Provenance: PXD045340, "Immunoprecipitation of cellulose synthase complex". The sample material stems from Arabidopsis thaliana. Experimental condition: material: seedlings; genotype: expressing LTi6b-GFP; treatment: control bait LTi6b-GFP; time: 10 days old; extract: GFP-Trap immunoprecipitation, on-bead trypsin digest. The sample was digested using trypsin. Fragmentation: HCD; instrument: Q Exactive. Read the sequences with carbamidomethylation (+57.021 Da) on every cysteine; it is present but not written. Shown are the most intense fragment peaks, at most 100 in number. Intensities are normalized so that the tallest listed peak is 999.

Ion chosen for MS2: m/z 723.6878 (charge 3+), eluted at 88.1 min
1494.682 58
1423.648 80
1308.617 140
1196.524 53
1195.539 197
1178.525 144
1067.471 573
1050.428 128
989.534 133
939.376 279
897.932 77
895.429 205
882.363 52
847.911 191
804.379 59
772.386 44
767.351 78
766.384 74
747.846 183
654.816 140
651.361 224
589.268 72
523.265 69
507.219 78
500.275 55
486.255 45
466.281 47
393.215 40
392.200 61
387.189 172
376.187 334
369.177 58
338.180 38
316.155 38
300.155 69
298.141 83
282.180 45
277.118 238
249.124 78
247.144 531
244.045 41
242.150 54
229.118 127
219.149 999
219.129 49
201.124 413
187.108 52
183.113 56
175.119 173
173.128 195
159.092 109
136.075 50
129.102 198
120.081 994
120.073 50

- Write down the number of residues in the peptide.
  Residues: 19.

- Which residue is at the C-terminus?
  That is lysine (K).

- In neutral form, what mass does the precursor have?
  2168.042 Da = 3 × (m/z − 1.00728).

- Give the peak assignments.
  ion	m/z
y3	466.28
y5	651.36
y6	766.38
y7	895.43
y9	1067.47
y10	1195.54
y11	1308.62
y11^2	654.82
y12	1423.65
y13	1494.68
y13^2	747.85
y14^2	804.38
y15^2	847.91
b2	247.14
b3	376.19
y1-18	129.10
y10-17	1178.53
y10-18^2	589.27
a2	219.15
internal SL-28	173.13
internal SL-18	183.11
internal VS	187.11
internal SL	201.12
internal EV	229.12
internal LQ	242.15
internal FE-28	249.12
internal FE	277.12
internal LAD	300.16
internal SLAD	387.19
Imm-F	120.08
Imm-Y	136.08

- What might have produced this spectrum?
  {"VFEVSLADLQGDEDNAYRK": "99%"}

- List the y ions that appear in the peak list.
  y3, y5, y6, y7, y9, y10, y11, y12, y13, y14 and y15.

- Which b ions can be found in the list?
  b2 and b3.